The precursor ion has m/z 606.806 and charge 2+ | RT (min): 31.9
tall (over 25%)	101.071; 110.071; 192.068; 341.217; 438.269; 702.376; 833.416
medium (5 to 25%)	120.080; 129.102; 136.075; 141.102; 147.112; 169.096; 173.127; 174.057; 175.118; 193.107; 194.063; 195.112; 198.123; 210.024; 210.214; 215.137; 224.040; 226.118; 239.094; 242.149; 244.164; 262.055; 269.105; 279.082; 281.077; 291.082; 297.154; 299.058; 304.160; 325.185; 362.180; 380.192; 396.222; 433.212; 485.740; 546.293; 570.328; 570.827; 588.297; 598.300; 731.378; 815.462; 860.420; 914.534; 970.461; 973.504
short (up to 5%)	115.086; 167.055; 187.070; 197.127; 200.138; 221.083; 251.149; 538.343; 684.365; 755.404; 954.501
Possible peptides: {"ELHMGVLEER": 0.99}
PTMs: none | Calculated mass: 1211.5969 Da | Share of listed intensity explained: 26% | Backbone bonds with an ion: 5 of 9 | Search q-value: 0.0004
Fragment annotation: 175.118 [y1], 304.160 [y2], 702.376 [y6], 833.416 [y7], 485.740 [y8^2+], 380.192 [b3], 684.365 [y6-H2O], 362.180 [b3-H2O], 215.137 [a2], 110.071 [immonium H]
Another precursor seems to contribute: APQVYTIPPPK/2 at m/z 605.84, with 147.112 [y1], 169.096 [b2], 244.164 [y2], 297.154 [b3], 341.217 [y3], 396.222 [b4], 438.269 [y4], 815.462 [y7], 914.534 [y8]

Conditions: For digestion, trypsin was used. The instrument was Q Exactive HF.